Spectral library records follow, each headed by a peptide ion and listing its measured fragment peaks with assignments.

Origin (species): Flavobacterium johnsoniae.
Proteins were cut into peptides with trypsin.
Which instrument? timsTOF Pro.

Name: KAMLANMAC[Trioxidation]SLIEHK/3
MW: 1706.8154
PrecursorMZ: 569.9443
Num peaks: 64
250.084 5
271.163 7
284.171 12 y2
331.179 5 b3
352.127 6
363.179 5
395.200 18 y3-H2O
402.265 6
413.215 68 y3
430.221 6
439.209 31 y7++
444.264 8 b4
475.239 8
494.247 6
498.297 8
501.227 16
514.381 8
515.299 22 b5
526.293 77 y4
528.305 5
537.235 5
537.945 11
543.846 6
554.202 8
556.785 10
564.270 18 prec-NH3+++
566.522 6
586.289 6
597.268 5 y10++
612.315 25 b6-NH3
629.345 100 b6
633.290 7
639.384 34 y5
655.356 14
710.278 5
726.416 72 y6
732.322 13
744.359 11
760.385 44 b7
761.377 7
796.442 6
812.421 8
831.418 38 b8
833.443 7
848.464 16
874.440 9
877.410 67 y7
880.406 7
927.437 5
930.423 5 y8-H2O
940.532 8
948.452 32 y8
969.467 5
1042.504 5
1044.492 16
1049.570 10
1051.386 5
1148.509 7
1175.535 7
1193.520 6 y10
1417.608 11
1444.609 7
1665.717 44
1709.773 82
Probability: 0.90

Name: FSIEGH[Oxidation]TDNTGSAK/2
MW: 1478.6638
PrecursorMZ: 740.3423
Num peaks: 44
322.121 1
330.180 7 b3-H2O
348.191 3 b3
362.203 3 y4
385.149 1
453.191 1
477.232 7 b4
516.246 1 b5-H2O
540.236 1
566.757 2 y11++
567.265 2
577.304 5 y6
596.271 1
613.957 1
614.288 1 y12-H2O++
623.793 1
624.291 2
624.795 4
657.797 5 y13-H2O++
663.298 2
687.313 5 b6
692.330 4 y7
722.828 2
731.836 3 prec-NH3++
742.840 1
793.373 8 y8
880.372 1
884.355 1
929.388 3 y9-NH3
946.431 3 y9
986.433 1 y10-NH3
1003.444 20 y10
1036.418 1
1096.464 7
1098.452 4
1114.452 18
1115.487 2
1132.488 22 y11
1209.554 7
1245.568 38 y12
1280.612 2
1332.598 14 y13
1461.662 26
1479.672 100 prec
Probability: 0.90

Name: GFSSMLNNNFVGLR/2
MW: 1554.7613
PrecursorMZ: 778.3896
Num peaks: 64
295.149 7
330.164 9
343.156 10
345.223 34 y3
358.175 16
361.151 12 b4-H2O
379.165 6 b4
417.181 8
434.206 14
444.298 18 y4
446.298 10
447.205 11
448.226 7
453.247 12
457.178 7
464.199 7
482.205 7 a5
490.212 13
510.206 16 b5
524.787 7
551.275 7
561.326 12
566.336 6
567.311 9
582.287 7
591.362 36 y5
605.294 9
623.293 17 b6
626.291 8
667.830 6 y12-NH3++
676.847 19
705.399 22 y6
720.299 8 b7-NH3
737.325 8 b7
741.343 6
745.387 20
760.875 13
769.388 8 prec-H2O++
769.879 24 prec-NH3++
781.380 8
818.389 6
819.453 58 y7
867.406 6
915.376 11
919.728 7
933.490 100 y8
941.512 7
944.450 9
948.389 9 b9-NH3
951.396 9
974.457 12
985.396 10
1031.467 7
1046.575 30 y9
1048.521 7
1087.549 17
1109.432 7
1177.552 20
1177.612 11 y10
1200.626 27
1247.582 38
1264.640 20 y11
1435.655 10
1557.790 34
Probability: 0.99

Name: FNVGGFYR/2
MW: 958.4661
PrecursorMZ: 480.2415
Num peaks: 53
217.097 3
226.116 1
245.093 9 b2-NH3
258.148 1
262.120 8 b2
288.173 1
316.167 5
321.156 7 y2-NH3
328.165 4
333.188 1 a3
338.181 2 y2
341.216 1
361.173 1
373.193 2
401.181 2 b4-NH3
406.257 2
406.759 3
425.198 1
445.798 1
447.232 2
451.172 2
468.228 1 y3-NH3
471.229 1 prec-H2O++
485.245 5 y3
487.324 3
542.274 25 y4
551.363 2
557.330 1
581.281 1
582.267 4 y5-NH3
599.293 100 y5
609.289 2
621.301 1
643.423 2
674.393 2
681.342 2 y6-NH3
698.364 67 y6
708.348 8
714.447 4
775.429 2
777.392 2
778.351 3
779.461 2
795.380 21 y7-NH3
797.379 2
812.406 25 y7
815.415 2
823.370 5
858.386 1
891.542 3
892.557 1
924.433 2
942.453 4
Probability: 0.99

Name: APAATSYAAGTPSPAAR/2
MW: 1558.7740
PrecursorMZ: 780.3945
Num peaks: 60
311.169 2 b4
394.210 2 b5-H2O
397.217 2 y4-NH3
412.220 2 b5
414.245 4 y4
464.230 2
481.248 2 b6-H2O
493.254 1
499.248 3 b6
499.984 1
561.307 1
578.308 1
581.301 2 y6-NH3
594.693 1
598.333 18 y6
611.327 1
624.220 1
634.315 2 a7
635.320 3
642.824 1
644.289 6
646.296 2
651.816 1 y14-H2O++
656.753 1
662.314 5 b7
684.318 1
688.311 2
699.367 5 y7
710.346 1
711.782 1
715.339 1 b8-H2O
733.349 11 b8
735.567 2
745.369 1
756.396 15 y8
757.797 3
763.378 1
769.460 1
771.383 14 prec-H2O++
781.996 1
786.382 2 b9-H2O
804.390 7 b9
827.437 10 y9
840.252 1
898.478 9 y10
915.402 1
945.445 2
964.462 2
1061.545 5 y11
1096.529 1
1148.566 5 y12
1149.588 1
1238.566 1
1249.623 3 y13
1308.630 1
1391.688 2 y15
1409.624 2
1559.779 100 prec
1561.781 5
1564.642 3
Probability: 0.99